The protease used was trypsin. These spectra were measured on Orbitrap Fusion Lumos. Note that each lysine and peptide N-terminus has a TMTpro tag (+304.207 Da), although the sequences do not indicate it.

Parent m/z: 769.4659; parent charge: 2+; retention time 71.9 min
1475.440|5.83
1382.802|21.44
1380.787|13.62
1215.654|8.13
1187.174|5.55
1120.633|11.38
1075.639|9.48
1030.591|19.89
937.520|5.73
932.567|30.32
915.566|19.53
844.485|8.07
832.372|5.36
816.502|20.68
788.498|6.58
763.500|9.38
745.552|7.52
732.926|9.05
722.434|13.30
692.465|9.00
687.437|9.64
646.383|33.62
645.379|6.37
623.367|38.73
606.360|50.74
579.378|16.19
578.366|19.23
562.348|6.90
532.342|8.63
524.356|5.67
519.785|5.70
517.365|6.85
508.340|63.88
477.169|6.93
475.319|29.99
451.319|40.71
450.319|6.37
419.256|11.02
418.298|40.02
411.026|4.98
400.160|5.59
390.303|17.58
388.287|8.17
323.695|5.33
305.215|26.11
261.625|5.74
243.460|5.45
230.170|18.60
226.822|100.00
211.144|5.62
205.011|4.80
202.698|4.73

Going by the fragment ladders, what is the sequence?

At charge 2+, a precursor m/z of 769.4659 gives a neutral mass of 1536.917 Da.

We read the y series from the C-terminus, starting from water plus a proton (19.018):
y1 451.319: +432.301 = K(+304.21)
y2 508.340: +57.021 = G
y3 623.367: +115.027 = possibly D
y4 722.434: +99.067 = V
y6 932.567: +210.133 = a gap that may be L/I + P (this step gives no order)
y8 1120.633: +188.066 = a gap that may be G + M, or S + T (this step gives no order)
Gap between the last y ion and the whole peptide (MH+): 417.29 = L/I with the terminal +304.21

b ladder, read from the N-terminal end, beginning with a proton (1.007):
b1 418.298: +417.291 = L/I with the terminal +304.21
b2 475.319: +57.021 = G
b3 606.360: +131.041 = M
b5 816.502: +210.142 = a gap that may be L/I + P (this step gives no order)
b6 915.566: +99.064 = V
b7 1030.591: +115.025 = possibly D
Whole peptide (MH+, less water) minus the last b ion: 489.32 = a gap that may be G + K(+304.21) (this step gives no order)

The steps fix LGM{210.142}V{115.025}GK, where a mass stands for residues that they leave open. Leu and Ile weigh the same, so both are written L.

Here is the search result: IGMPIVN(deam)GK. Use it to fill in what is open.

The gap of 210.142 is PI, calculated 210.137.
The gap of 115.025 is N(deam), calculated 115.027.
Total: 1536.919 Da calculated, 1536.917 Da from the precursor.

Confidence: almost certain, 99%
Explained peaks: y1 +K at 451.319, y2 +G at 508.340, y3 +N(deam) at 623.367, y4 +V at 722.434, y6 +PI at 932.567, y8 +GM at 1120.633, b1 +I at 418.298, b2 +G at 475.319, b3 +M at 606.360, b5 +PI at 816.502, b6 +V at 915.566, b7 +N(deam) at 1030.591, a1 at 390.303, a3 at 578.366, a5 at 788.498, internal PI at 211.144, tag ion at 305.215